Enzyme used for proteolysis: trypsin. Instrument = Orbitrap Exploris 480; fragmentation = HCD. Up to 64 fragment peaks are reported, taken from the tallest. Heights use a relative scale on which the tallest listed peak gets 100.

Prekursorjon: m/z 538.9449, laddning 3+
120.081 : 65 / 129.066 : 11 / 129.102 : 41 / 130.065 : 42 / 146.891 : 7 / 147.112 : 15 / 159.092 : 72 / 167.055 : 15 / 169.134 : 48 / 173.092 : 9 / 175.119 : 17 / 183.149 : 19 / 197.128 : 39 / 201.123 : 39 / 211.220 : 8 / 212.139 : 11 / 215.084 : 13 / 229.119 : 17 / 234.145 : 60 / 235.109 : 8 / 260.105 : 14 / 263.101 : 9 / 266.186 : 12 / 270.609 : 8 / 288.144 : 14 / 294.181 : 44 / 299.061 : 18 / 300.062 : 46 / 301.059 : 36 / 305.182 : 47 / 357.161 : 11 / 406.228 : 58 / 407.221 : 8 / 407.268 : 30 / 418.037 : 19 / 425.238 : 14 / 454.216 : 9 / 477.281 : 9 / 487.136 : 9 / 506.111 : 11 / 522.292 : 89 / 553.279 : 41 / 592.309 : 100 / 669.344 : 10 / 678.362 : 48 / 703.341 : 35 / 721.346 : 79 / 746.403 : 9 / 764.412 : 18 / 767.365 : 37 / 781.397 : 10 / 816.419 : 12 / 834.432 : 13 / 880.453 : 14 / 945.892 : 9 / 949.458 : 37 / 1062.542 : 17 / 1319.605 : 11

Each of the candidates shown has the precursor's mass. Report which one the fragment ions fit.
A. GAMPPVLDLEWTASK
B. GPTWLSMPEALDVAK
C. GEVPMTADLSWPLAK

A: GAMPPVLDLEWTASK. In terms of matched b and y ions, the counts are 16 for A, 1 for B and 1 for C.

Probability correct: 99%
Interpreted peaks:
y1 +K 147.112
y2 +S 234.145
y3 +A 305.182
y4 +T 406.228
y5 +W 592.309
y6 +E 721.346
y7 +L 834.432
y8 +D 949.458
y9 +L 1062.542
y12^2 +PPV 678.362
b2 +GA 129.066
b3 +M 260.105
b4 +P 357.161
b5 +P 454.216
b6 +V 553.279
b8 +LD 781.397
y1-18 129.102
y5-17^2 288.144
y6-18 703.341
y7-18 816.419
internal-PV-28 169.134
internal-TA 173.092
internal-PV 197.128
internal-LD-28 201.123
internal-LD 229.119
internal-PPV 294.181
internal-PVLD 425.238
internal-PPVLD 522.292
immonium W 159.092